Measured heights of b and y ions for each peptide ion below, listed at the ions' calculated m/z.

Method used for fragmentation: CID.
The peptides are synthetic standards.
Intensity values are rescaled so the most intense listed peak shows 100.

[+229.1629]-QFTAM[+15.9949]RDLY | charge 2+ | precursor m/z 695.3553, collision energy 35
295.165; 2.0 [y2]
357.168; 2.0 [y5(2+)]
358.229; 21.0 [b1]
490.763; 8.0 [b6(2+)]
505.297; 13.0 [b2]
516.745; 92.0 [y8(2+)]
548.276; 100.0 [b7(2+)]
566.293; 4.0 [y4]
604.818; 44.0 [b8(2+)]
606.345; 16.0 [b3]
677.382; 16.0 [b4]
713.329; 1.0 [y5]
784.366; 3.0 [y6]
824.417; 7.0 [b5]
885.413; 6.0 [y7]
1032.482; 16.0 [y8]

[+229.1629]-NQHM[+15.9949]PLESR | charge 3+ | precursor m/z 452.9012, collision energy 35
175.119; 3.1 [y1]
262.151; 16.9 [y2]
301.169; 12.3 [y5(2+)]
305.169; 60.0 [b3(2+)]
344.213; 1.5 [b1]
374.687; 13.8 [y6(2+)]
378.687; 98.4 [b4(2+)]
391.194; 6.2 [y3]
427.213; 4.6 [b5(2+)]
443.216; 18.5 [y7(2+)]
472.272; 13.8 [b2]
483.755; 4.6 [b6(2+)]
504.278; 4.6 [y4]
548.276; 23.1 [b7(2+)]
591.792; 4.6 [b8(2+)]
601.330; 100.0 [y5]
609.331; 20.0 [b3]
748.366; 6.2 [y6]
756.366; 6.2 [b4]

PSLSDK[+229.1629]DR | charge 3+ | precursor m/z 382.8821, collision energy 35
175.119; 8.0 [y1]
185.092; 6.0 [b2]
298.176; 2.0 [b3]
324.206; 12.0 [y3(2+)]
425.235; 23.0 [y5(2+)]
481.777; 64.0 [y6(2+)]
486.764; 10.0 [b7(2+)]
500.235; 2.0 [b5]
525.293; 100.0 [y7(2+)]

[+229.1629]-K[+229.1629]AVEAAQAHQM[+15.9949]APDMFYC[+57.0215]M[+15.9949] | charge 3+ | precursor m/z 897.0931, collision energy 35
326.084; 10.7 [y2]
489.147; 10.7 [y3]
578.858; 10.7 [b7(2+)]
614.377; 7.1 [b8(2+)]
636.216; 7.1 [y4]
682.906; 7.1 [b9(2+)]
746.935; 10.7 [b10(2+)]
757.534; 42.8 [b3]
767.256; 7.1 [y5]
820.453; 28.6 [b11(2+)]
855.972; 60.7 [b12(2+)]
866.833; 10.7 [y14(2+)]
882.283; 3.6 [y6]
962.012; 21.4 [b14(2+)]
979.336; 14.3 [y7]
1027.532; 39.3 [b15(2+)]
1028.651; 7.1 [b6]
1050.373; 3.6 [y8]
1101.066; 96.4 [b16(2+)]
1182.598; 100.0 [b17(2+)]
1262.613; 7.1 [b18(2+)]

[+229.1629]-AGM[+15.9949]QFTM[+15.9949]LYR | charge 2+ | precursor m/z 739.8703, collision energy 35
301.207; 16.0 [b1]
338.182; 6.0 [y2]
358.229; 6.0 [b2]
423.713; 3.0 [y6(2+)]
451.266; 7.0 [y3]
505.264; 22.0 [b3]
589.770; 1.0 [y9(2+)]
598.302; 3.0 [y4]
633.323; 29.0 [b4]
699.349; 100.0 [y5]
780.391; 20.0 [b5]
846.418; 11.0 [y6]
881.439; 9.0 [b6]
974.476; 5.0 [y7]
1028.474; 10.0 [b7]
1121.512; 5.0 [y8]
1141.558; 16.0 [b8]
1178.533; 13.0 [y9]
1304.622; 19.0 [b9]

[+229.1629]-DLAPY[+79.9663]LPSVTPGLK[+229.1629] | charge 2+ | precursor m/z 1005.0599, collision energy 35
345.197; 23.0 [b1]
376.276; 10.0 [y1]
458.281; 32.0 [b2]
489.360; 3.0 [y2]
529.318; 100.0 [b3]
546.381; 4.0 [y3]
626.371; 1.0 [b4]
643.434; 47.0 [y4]
692.378; 1.0 [y10(2+)]
740.904; 3.0 [y11(2+)]
744.482; 28.0 [y5]
843.550; 7.0 [y6]
869.401; 4.0 [b5]
930.582; 2.0 [y7]
982.485; 23.0 [b6]
1027.635; 29.0 [y8]
1140.719; 5.0 [y9]
1265.638; 1.0 [b9]
1366.686; 2.0 [b10]
1383.749; 11.0 [y10]
1463.739; 8.0 [b11]
1480.801; 100.0 [y11]
1520.760; 1.0 [b12]
1551.839; 10.0 [y12]
1633.844; 4.0 [b13]
1664.923; 4.0 [y13]

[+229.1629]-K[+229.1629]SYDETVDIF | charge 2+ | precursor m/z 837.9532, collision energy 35
541.300; 7.0 [b5(2+)]
587.428; 2.0 [b1]
591.824; 6.0 [b6(2+)]
641.358; 19.0 [b7(2+)]
698.872; 100.0 [b8(2+)]
755.414; 29.0 [b9(2+)]
952.550; 3.0 [b4]
1081.593; 1.0 [b5]
1182.641; 1.0 [b6]
1281.709; 1.0 [b7]
1396.736; 1.0 [b8]

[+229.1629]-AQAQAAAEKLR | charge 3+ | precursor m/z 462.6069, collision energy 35
175.119; 17.2 [y1]
208.653; 5.0 [y3(2+)]
273.174; 7.1 [y4(2+)]
288.203; 16.2 [y2]
301.207; 8.1 [b1]
308.692; 27.3 [y5(2+)]
344.211; 39.4 [y6(2+)]
379.730; 30.3 [y7(2+)]
416.298; 31.3 [y3]
429.266; 60.6 [b2]
443.759; 18.2 [y8(2+)]
479.277; 5.0 [y9(2+)]
500.303; 43.4 [b3]
543.307; 10.1 [y10(2+)]
545.341; 47.5 [y4]
549.809; 9.1 [b9(2+)]
606.351; 23.2 [b10(2+)]
616.378; 100.0 [y5]
628.362; 54.5 [b4]
687.415; 56.6 [y6]
699.399; 31.3 [b5]
758.452; 47.5 [y7]
770.436; 12.1 [b6]
841.473; 5.0 [b7]
886.510; 1.0 [y8]
970.516; 7.1 [b8]